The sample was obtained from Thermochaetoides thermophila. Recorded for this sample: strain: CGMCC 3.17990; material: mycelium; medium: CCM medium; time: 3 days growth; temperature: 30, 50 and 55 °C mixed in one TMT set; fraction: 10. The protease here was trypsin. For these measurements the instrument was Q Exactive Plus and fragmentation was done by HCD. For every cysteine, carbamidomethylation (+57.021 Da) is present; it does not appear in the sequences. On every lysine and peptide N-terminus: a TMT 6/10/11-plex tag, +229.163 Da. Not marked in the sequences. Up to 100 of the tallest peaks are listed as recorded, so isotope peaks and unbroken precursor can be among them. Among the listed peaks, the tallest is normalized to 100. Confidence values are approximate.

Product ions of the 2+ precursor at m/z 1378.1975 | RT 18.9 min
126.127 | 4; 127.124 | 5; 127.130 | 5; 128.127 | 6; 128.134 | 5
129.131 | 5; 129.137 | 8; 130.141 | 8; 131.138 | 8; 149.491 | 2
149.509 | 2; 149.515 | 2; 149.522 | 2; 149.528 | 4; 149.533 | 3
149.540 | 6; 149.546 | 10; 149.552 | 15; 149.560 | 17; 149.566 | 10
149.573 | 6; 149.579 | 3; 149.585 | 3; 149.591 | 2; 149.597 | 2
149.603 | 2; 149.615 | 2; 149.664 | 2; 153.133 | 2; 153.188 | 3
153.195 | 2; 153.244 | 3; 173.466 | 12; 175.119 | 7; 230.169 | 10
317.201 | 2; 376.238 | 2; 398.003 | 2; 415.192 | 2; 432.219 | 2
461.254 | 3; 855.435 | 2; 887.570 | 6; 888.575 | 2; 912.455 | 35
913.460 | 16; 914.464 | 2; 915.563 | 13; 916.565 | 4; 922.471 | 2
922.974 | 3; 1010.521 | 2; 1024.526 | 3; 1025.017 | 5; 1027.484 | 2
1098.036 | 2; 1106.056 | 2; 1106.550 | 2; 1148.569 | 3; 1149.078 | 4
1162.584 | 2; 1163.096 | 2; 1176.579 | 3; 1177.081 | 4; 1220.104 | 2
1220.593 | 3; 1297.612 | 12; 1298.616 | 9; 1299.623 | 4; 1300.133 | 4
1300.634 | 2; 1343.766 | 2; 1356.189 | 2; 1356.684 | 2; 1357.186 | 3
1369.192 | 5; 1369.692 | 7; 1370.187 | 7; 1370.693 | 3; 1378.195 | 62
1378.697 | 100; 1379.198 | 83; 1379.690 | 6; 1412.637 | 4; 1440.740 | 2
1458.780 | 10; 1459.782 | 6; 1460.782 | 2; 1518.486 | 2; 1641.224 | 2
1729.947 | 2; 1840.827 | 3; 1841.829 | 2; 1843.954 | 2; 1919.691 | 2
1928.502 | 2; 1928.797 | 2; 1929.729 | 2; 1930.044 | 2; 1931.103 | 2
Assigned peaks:
reporter ion 126.127
reporter ion 127.124
reporter ion 127.130
reporter ion 128.127
reporter ion 128.134
reporter ion 129.131
reporter ion 129.137
reporter ion 130.141
reporter ion 131.138
y1 175.119
tag ion 230.169
b1 317.201
a2 376.238
y4-NH3 415.192
y4 432.219
b3 461.254
y7 855.435
a5 887.570
a5 M+1 888.575
y8 912.455
y8 M+1 913.460
y8 M+2 914.464
b5 915.563
b5 M+1 916.565
b14++ 922.471
b14++ M+1 922.974
b16++ 1024.526
y9 1027.484
b17++ 1106.056
b17++ M+1 1106.550
b18++ 1162.584
y20++ 1176.579
y20++ M+1 1177.081
y21++ 1220.104
y12 1297.612
y12 M+1 1298.616
y12 M+2 1299.623
y12 M+3 1300.634
b9 1343.766
parent-H2O++ 1369.192
parent-H2O++ M+1 1369.692
parent-H2O++ M+2 1370.187
parent-H2O++ M+3 1370.693
parent++ 1378.195
parent++ M+1 1378.697
parent++ M+2 1379.198
parent++ M+3 1379.690
y13 1412.637
b10 1458.780
b10 M+1 1459.782
b10 M+2 1460.782
y17 1840.827
y17 M+1 1841.829
b14 1843.954
Putative peptide: SSGPKPTTEDAQAN(deam)GFYIAGER
ID confidence: very high, 99%
Theoretical neutral mass: 2754.3866 Da
Mass error: -2.2 ppm
Share of listed intensity explained: 76%
Cleavages seen: 13 of 21
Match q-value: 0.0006
Taxon: Chaetomium thermophilum
Residues whose order the peaks leave open: P4-K5, P6-E9, A11-A13, A19-E21